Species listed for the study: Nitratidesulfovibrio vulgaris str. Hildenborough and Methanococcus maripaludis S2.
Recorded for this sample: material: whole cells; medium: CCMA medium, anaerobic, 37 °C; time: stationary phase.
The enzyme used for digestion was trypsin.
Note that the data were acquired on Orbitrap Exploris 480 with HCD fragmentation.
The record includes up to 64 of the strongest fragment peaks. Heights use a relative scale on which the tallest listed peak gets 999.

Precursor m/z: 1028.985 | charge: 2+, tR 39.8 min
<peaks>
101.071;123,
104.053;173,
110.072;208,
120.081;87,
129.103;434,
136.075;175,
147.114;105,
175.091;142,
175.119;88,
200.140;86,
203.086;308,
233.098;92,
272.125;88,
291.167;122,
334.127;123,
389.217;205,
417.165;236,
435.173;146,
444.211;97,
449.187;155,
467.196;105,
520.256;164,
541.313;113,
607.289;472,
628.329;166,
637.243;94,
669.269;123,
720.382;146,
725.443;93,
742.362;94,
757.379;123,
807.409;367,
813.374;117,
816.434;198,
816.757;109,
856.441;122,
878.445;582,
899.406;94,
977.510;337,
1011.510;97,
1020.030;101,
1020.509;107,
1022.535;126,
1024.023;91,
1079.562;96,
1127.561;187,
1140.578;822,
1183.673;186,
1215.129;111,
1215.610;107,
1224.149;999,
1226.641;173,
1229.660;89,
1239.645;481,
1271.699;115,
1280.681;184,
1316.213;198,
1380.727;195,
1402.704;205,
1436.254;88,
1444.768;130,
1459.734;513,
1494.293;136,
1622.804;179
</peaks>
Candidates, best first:
  MAMTYGYVYVASISMGANK | 0.99
Modified residues: none | Molecular formula: C91H141N21O27S3 | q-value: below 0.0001 | Protein match: Pyruvate:ferredoxin oxidoreductase (poR, Q726T1) | Observed mass: 2055.955 Da | Stretches of unproven order: M1-A2, G16-N18
Matched peaks:
| m/z | ion |
|---|---|
| 147.11 | y1 |
| 389.22 | y4 |
| 520.26 | y5 |
| 607.29 | y6 |
| 720.38 | y7 |
| 807.41 | y8 |
| 878.45 | y9 |
| 977.51 | y10 |
| 1140.58 | y11 |
| 1239.65 | y12 |
| 1402.70 | y13 |
| 1459.73 | y14 |
| 1622.80 | y15 |
| 203.09 | b2 |
| 334.13 | b3 |
| 435.17 | b4 |
| 129.10 | y1-H2O |
| 417.17 | b4-H2O |
| 637.24 | b6-H2O |
| 175.09 | a2 |
| 233.10 | internal-MT |
| 467.20 | internal-AMTY |
| 104.05 | imm M |
| 136.08 | imm Y |